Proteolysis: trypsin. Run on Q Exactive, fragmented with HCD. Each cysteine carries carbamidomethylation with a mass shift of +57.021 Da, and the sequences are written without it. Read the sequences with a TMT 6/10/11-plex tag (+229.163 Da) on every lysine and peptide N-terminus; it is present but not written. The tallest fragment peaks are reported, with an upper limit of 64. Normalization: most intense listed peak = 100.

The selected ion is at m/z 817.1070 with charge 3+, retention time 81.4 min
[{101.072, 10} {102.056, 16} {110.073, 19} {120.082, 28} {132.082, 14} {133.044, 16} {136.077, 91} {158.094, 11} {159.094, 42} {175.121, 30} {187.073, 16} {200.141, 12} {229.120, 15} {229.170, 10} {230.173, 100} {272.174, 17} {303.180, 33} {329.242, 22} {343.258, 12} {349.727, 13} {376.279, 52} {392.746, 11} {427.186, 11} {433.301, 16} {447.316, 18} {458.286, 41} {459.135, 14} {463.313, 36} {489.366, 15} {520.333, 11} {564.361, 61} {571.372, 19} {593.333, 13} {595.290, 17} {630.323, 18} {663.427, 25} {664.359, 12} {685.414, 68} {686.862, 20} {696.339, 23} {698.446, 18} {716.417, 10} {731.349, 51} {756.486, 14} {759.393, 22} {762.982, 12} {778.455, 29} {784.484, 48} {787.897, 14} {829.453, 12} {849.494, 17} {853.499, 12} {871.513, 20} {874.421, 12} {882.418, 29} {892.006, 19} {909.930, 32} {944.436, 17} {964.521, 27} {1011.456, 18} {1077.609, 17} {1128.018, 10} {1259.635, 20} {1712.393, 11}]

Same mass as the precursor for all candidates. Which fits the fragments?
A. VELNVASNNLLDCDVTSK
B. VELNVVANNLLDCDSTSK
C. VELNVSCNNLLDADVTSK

C: VELNVSCNNLLDADVTSK. Looking at matched b and y ions, we get 10 for A, 8 for B and 15 for C.

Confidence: 90%
What each peak is: 102.056 [Imm-E], 133.044 [Imm-C(cam)], 230.173 [cleaved tag], 329.242 [b1], 376.279 [y1], 458.286 [b2], 463.313 [y2], 564.361 [y3], 571.372 [b3], 663.427 [y4], 685.414 [b4], 756.486 [a5], 778.455 [y5], 784.484 [b5], 849.494 [y6], 853.499 [b6-H2O], 871.513 [b6], 964.521 [y7], 1077.609 [y8], 1259.635 [b9]